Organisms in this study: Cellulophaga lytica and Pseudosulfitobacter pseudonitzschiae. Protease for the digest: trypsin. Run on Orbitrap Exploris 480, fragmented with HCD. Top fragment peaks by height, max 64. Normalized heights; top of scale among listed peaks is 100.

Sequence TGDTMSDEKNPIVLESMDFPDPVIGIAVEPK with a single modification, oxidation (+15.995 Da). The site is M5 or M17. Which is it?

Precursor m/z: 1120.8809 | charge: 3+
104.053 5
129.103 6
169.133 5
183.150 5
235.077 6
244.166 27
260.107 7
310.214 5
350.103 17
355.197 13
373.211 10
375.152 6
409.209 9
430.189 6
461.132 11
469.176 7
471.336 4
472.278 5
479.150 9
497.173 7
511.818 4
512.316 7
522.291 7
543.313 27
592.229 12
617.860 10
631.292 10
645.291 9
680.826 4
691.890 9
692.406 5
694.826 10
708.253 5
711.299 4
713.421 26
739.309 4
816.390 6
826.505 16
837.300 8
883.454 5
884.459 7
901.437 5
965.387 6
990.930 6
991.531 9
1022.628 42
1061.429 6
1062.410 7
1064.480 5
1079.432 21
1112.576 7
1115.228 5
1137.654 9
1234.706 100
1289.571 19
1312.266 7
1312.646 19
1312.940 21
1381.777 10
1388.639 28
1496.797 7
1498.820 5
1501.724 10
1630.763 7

The location is M17: TGDTMSDEKNPIVLESM(+15.99)DFPDPVIGIAVEPK. Ion evidence (b10 at 1079.432, b12 at 1289.571 and b13 at 1388.639) fits M17, not M5.

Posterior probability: 99%
Peak annotations:
imm(M): 104.053
y1-H2O: 129.103
int SM(+15.99): 235.077
y2: 244.166
int PIV: 310.214
int SM(+15.99)D: 350.103
y3-H2O: 355.197
y3: 373.211
b4: 375.152
int PDPV: 409.209
y4: 472.278
int SM(+15.99)DF: 497.173
y10^2+: 511.818
int PDPVI: 522.291
y5: 543.313
y12^2+: 617.860
b12^2+: 645.291
b13^2+: 694.826
b7: 708.253
y7: 713.421
y8: 826.505
b8: 837.300
b9: 965.387
y10: 1022.628
b10-H2O: 1061.429
b10-NH3: 1062.410
b10: 1079.432
y11: 1137.654
y12: 1234.706
b12: 1289.571
y13: 1381.777
b13: 1388.639
y14: 1496.797
b14: 1501.724
b15: 1630.763